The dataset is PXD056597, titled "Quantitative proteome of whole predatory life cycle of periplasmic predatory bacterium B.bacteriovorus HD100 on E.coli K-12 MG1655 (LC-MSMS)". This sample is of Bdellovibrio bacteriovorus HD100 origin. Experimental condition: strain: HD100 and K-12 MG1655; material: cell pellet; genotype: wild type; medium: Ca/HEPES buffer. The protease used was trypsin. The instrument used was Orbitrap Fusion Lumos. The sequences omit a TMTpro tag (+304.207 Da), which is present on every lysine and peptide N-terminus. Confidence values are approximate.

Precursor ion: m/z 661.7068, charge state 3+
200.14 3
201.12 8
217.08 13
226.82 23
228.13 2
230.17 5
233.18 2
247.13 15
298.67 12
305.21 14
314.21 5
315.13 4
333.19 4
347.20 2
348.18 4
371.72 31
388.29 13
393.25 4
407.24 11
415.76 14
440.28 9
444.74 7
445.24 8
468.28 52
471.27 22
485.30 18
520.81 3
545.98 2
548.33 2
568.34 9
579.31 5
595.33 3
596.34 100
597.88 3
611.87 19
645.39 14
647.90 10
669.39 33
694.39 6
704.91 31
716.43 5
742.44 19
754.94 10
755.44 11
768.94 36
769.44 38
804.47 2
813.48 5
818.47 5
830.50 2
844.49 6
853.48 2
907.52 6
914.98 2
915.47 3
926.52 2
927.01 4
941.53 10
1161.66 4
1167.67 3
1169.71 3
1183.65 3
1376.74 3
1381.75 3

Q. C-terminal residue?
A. The residue is leucine or isoleucine (L/I).

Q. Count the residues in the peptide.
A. Residues: 12.

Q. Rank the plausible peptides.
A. YQPPKDAQVTDL
Confidence: 0.99

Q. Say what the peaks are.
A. 247.13 is y2; 348.18 is y3; 694.39 is y10^2; 468.28 is b1; 596.34 is b2; 611.87 is b5^2; 669.39 is b6^2; 704.91 is b7^2; 768.94 is b8^2; 818.47 is b9^2; 926.52 is b11^2; 579.31 is b2-NH3; 440.28 is a1; 568.34 is a2; 200.14 is internal QV-CO; 201.12 is internal VT; 217.08 is internal TD; 228.13 is internal QV; 315.13 is internal DAQ; 548.33 is internal KD; 645.39 is internal PKD; 716.43 is internal PKDA; 742.44 is internal PPKD; 813.48 is internal PPKDA; 844.49 is internal PKDAQ; 941.53 is internal PPKDAQ; 305.21 is whole tag; 769.44 is b8^2 isotope; 927.01 is b11^2 isotope